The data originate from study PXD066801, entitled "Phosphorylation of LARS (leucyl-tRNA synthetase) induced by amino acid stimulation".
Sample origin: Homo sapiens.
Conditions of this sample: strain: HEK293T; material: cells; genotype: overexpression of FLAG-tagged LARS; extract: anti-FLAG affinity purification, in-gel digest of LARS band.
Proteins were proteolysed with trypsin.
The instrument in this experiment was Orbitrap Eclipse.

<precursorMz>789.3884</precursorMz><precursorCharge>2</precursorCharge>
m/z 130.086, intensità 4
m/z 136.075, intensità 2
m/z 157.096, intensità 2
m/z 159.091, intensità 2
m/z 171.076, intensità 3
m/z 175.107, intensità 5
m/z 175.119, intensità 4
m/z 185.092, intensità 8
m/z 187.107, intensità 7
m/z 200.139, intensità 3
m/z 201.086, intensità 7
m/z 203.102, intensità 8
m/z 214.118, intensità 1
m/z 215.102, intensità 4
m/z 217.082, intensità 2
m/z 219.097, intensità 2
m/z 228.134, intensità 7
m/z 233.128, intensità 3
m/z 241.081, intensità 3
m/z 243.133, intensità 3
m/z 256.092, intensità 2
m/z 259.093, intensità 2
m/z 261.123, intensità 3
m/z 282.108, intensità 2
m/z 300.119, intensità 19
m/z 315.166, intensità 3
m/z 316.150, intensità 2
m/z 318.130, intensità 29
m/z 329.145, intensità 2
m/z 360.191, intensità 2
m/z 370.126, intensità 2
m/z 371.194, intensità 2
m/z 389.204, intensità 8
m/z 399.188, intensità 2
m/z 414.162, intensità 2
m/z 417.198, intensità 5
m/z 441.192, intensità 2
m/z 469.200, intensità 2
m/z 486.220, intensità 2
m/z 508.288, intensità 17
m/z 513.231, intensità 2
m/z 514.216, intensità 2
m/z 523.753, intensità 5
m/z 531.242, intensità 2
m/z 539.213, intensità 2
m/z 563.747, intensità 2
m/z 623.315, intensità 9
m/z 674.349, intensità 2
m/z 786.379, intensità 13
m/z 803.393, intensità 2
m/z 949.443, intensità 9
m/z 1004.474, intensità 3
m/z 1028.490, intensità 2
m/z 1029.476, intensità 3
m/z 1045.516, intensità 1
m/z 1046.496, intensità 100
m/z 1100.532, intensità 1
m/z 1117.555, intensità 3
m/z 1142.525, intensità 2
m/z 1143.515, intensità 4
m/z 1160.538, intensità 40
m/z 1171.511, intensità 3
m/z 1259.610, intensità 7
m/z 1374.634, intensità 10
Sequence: NLSPYVSNELLEEA, 0.85
Modifications: none; Precursor mass error: +0.1 ppm; Intensity explained: 8%; Bond coverage: 6 of 13; Neutral mass: 1576.762 Da; Peptide ends: one end was not made by the enzyme; Order taken from the database: N1-L2, P4-V6, S7-E9, L11-E12, E13-A14
Fragment ions:
136.08	Y immonium
200.14	a2
201.09	y2-18
219.10	y2
228.13	b2
315.17	b3
674.35	b6
1004.47	b9
1100.53	b10-17
1117.56	b10